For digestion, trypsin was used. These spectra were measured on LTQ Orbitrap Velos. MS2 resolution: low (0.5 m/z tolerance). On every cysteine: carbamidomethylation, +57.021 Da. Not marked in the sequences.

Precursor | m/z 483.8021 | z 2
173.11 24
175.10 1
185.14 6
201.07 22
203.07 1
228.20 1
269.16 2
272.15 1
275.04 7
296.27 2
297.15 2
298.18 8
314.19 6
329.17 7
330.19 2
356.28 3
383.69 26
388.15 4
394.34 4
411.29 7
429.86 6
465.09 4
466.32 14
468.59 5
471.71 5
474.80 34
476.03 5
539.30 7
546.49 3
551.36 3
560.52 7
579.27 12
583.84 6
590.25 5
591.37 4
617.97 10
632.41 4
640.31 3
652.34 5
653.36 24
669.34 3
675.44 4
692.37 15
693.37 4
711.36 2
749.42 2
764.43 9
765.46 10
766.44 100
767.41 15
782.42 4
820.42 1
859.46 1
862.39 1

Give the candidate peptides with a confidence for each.
TVLNQILR[Label:13C(6)15N(4)]
How sure: 99%

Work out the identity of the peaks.
a2 173.11
y1 185.14
b2 201.07
y2 298.18
b3 314.19
y6 2+ 383.69
y3-NH3 394.34
y3 411.29
parent-H2O 2+ 474.80
b6-NH3 652.34
y5 653.36
b6 669.34
y6-NH3 749.42
b7-H2O 764.43
b7-NH3 765.46
y6 766.44
y6 isotope 767.41
b7 782.42

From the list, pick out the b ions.
b2, b3, b6 and b7.

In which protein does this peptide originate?
E3 ubiquitin-protein ligase HUWE1 (HUWE1, Q7Z6Z7), residues 3964 to 3971.

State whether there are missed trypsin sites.
No.